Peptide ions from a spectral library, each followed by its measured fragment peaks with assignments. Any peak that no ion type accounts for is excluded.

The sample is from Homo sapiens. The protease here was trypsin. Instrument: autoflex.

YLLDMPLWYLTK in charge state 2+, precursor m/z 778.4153
  (920.5179 100) [y7]
  (1166.5830 38) [y9]
  (249.1595 29) [a2]
  (1051.5594 27) [y8]
  (1280.6672 23) [y10 13C]
  (1279.6649 22) [y10]
  (505.2629 16) [b4]
  (277.1501 16) [b2]
  (460.7591 16) [y7(2+)]
  (524.3046 15) [y4]
  (710.3777 14) [y5]
  (823.4672 11) [y6]
  (390.2395 9) [b3]
Probability: 99%

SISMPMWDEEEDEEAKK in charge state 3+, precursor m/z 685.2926
  (818.3460 100) [y13(2+)]
  (927.3806 16) [y15(2+)]
  (288.1569 14) [b3]
  (769.8190 10) [y12(2+)]
  (475.2788 8) [y4]
  (1221.5077 7) [y10]
  (530.2050 6) [internal PMWD]
  (809.3487 5) [y13-18(2+)]
  (544.7341 5) [y9-18(2+)]
  (884.3683 5) [y14(2+) 13C]
  (1407.6024 5) [y11]
  (679.2977 4) [p-18(3+)]
  (848.4033 4) [y7]
  (918.8709 4) [y15-17(2+)]
  (201.1232 4) [b2]
  (883.8602 4) [y14(2+)]
  (918.3832 4) [y15-18(2+)]
  (401.1834 4) [b4-18]
Probability: 99%

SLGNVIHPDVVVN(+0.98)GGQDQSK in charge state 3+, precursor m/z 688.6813
  (834.3563 100) [y8]
  (932.9612 100) [y18(2+) 13C]
  (932.4604 73) [y18(2+)]
  (1032.5399 30) [b10]
  (719.3253 21) [y7]
  (1131.6121 17) [b11]
  (566.3098 16) [b11(2+)]
  (903.9473 16) [y17(2+)]
  (662.3011 14) [y6]
  (797.8897 14) [y15(2+) 13C]
  (467.2177 11) [y9(2+)]
  (740.8506 11) [y14(2+)]
  (516.7726 10) [b10(2+)]
  (797.3864 10) [y15(2+)]
  (471.2521 8) [b5]
  (816.3439 7) [y8-18]
  (731.8476 7) [y14-18(2+)]
  (842.9116 6) [b17-18(2+)]
  (411.2182 6) [internal PDVV]
  (915.4219 5) [y9-18]
  (672.3228 5) [y13(2+)]
  (1032.4950 5) [y10]
  (1343.6273 5) [y13]
  (417.6835 5) [y8(2+)]
  (362.1998 4) [y3]
  (702.3019 4) [y7-17]
  (923.4677 4) [y18-18(2+)]
  (557.3067 4) [b11-18(2+)]
  (460.2038 4) [y4-17]
  (683.0035 4) [p-17(3+)]
Probability: 99%